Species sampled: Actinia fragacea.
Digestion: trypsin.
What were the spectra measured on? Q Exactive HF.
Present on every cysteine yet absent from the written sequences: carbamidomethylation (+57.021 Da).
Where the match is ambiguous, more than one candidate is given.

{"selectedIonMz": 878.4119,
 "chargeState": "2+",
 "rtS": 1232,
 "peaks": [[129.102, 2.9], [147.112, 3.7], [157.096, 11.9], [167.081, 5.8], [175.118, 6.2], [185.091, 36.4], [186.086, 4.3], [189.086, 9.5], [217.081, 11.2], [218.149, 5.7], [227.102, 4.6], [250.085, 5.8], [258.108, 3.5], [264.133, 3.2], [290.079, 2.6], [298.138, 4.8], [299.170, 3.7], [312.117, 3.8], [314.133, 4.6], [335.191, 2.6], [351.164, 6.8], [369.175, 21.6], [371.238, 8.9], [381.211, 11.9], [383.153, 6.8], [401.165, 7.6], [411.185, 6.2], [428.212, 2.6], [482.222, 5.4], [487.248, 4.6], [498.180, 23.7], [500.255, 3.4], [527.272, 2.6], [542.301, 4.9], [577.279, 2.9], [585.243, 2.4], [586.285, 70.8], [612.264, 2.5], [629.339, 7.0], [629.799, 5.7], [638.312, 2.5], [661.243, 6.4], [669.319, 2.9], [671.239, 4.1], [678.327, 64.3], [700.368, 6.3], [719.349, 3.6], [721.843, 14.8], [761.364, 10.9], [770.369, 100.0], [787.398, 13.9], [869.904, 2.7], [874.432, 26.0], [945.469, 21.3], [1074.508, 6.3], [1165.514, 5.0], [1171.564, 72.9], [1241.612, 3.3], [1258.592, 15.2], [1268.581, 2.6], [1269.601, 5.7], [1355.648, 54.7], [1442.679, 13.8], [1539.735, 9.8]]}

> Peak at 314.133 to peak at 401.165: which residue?
The spacing comes out at 87.032. That corresponds to serine (S), residue mass 87.032.

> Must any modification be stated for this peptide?
No reportable modification.

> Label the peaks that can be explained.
{"y1+ +R": 175.118, "y3+ +PV": 371.238, "y5+ +GN": 542.301, "y6+ +S": 629.339, "y7+ +A": 700.368, "y8+ +S": 787.398, "y9+ +S": 874.432, "y14+": 1355.648, "y14++": 678.327, "y15+ +S": 1442.679, "y15++": 721.843, "y16+ +P": 1539.735, "y16++": 770.369, "b2+ +SE": 217.081, "b3+ +P": 314.133, "b4+ +S": 401.165, "y14-H2O++": 669.319, "y16-H2O++": 761.364, "b4-H2O+": 383.153, "a2+": 189.086, "int. PS-CO": 157.096, "int. PS-H2O": 167.081, "int. PS": 185.091, "int. EP": 227.102, "int. SPEP": 411.185}

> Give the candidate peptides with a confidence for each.
SEPSASPEPSSASGNPVR (prob. 99%)

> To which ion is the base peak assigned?
The peak at m/z 770.369 comes from y16++, that is, the last 16 residues (PSASPEPSSASGNPVR), charge 2+.

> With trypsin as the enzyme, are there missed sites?
It has none.